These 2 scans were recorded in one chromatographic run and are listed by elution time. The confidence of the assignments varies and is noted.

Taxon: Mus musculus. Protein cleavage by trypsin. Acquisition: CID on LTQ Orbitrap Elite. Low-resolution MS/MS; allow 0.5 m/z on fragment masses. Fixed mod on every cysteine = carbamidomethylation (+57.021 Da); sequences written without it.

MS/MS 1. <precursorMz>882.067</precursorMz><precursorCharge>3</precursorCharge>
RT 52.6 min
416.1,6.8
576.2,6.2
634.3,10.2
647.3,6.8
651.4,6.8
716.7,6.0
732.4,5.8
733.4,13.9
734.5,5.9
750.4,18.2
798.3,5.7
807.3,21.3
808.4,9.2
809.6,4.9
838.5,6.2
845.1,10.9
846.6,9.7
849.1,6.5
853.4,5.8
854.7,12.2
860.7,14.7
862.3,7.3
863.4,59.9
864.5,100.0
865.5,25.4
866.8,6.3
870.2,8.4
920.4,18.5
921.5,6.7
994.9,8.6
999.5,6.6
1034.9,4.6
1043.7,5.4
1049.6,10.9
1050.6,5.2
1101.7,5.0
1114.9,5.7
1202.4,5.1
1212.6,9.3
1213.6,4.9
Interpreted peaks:
y4: 416.1
y5: 576.2
y6: 647.3
y7: 807.3
y8: 920.4
y9: 1049.6
y10: 1212.6
b9-H2O: 863.4
b9-NH3: 864.5
b14-H2O²⁺ or b14-NH3²⁺: 634.3
y7 iso1: 808.4
b9-NH3 iso1: 865.5
y9 iso1: 1050.6
y10 iso1: 1213.6
Top hit: LKQGTQGPAGSSN(deam)GFYEICACPDGK selected as M+1
Assignment confidence: good, 85%
Competing matches: -

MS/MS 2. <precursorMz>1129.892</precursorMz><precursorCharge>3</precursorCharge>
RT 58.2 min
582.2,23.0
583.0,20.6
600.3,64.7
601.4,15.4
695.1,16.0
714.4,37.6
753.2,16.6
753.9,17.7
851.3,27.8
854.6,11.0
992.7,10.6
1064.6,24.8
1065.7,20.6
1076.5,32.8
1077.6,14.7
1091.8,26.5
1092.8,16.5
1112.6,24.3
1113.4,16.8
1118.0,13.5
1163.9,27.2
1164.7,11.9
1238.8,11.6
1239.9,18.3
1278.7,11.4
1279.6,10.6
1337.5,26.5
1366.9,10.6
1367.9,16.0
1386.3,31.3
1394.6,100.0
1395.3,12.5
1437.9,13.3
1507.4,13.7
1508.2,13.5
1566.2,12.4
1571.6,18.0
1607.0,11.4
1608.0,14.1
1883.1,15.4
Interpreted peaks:
y5: 600.3
y6: 714.4
y7: 851.3
y9: 1076.5
y11: 1278.7
y15²⁺: 854.6
b10: 992.7
b11: 1091.8
b12: 1238.8
b13: 1366.9
b14: 1437.9
b21²⁺: 1112.6
b25²⁺: 1337.5
b26²⁺: 1394.6
b28²⁺: 1507.4
b29²⁺: 1571.6
b30²⁺ or y30-H2O²⁺: 1607.0
y5 iso1: 601.4
y9 iso1: 1077.6
b11 iso1: 1092.8
y11 iso1: 1279.6
Top hit: RLLGPQNAAAVFQAQNSDVQDSPQHNPEQAR selected as M+1
Assignment confidence: fair, 75%
Competing matches: RLLGPQNAAAVFQAQN(deam)SDVQDSPQHNPEQAR (speculative, 5%)